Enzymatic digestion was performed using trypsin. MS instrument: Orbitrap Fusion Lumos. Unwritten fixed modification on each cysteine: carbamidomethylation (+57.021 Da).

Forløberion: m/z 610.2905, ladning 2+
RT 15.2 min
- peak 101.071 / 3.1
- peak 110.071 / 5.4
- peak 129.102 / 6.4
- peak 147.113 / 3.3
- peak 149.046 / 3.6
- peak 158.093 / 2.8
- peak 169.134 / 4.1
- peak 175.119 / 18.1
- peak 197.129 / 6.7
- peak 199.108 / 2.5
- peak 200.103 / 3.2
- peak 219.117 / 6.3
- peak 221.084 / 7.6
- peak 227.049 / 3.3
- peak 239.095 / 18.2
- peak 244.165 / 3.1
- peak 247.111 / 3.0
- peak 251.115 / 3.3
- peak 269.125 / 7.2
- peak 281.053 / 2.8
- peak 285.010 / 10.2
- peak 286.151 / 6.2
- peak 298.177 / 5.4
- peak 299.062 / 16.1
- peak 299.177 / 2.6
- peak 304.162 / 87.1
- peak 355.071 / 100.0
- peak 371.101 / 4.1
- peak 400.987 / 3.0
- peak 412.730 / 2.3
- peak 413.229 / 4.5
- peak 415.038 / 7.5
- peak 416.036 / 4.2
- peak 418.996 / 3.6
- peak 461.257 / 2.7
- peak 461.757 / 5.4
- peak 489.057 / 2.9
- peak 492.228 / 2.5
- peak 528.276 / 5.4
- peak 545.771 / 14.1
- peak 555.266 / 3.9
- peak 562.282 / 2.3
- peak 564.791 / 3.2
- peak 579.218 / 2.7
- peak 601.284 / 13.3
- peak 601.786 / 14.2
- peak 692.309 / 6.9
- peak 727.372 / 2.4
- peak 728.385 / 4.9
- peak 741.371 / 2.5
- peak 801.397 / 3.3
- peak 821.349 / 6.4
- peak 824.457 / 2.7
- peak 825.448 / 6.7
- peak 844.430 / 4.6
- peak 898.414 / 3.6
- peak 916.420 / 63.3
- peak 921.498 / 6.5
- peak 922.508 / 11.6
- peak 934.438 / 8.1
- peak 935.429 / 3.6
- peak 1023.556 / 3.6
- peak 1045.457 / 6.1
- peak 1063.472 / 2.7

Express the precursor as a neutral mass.
Take the m/z, subtract 1.00728, multiply what remains by 2, and you get 1218.566 Da.

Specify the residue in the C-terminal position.
Arginine, i.e. R.

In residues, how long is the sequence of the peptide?
Number of residues: 9.

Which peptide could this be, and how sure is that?
ERLELCDER, 99%

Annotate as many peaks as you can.
y1-NH3 = 158.09, y1 = 175.12, b2-NH3 = 269.13, b2 = 286.15, y2 = 304.16, b4 = 528.28, y8(2+) = 545.77, y4 = 579.22, parent-H2O(2+) = 601.28, parent-NH3(2+) = 601.79, y5 = 692.31, b6 = 801.40, y6 = 821.35, b7-H2O = 898.41, b7 = 916.42, y7 = 934.44, b8 = 1045.46

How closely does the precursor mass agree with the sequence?
Theoretical m/z = 610.2904, thus error = +0.1 ppm.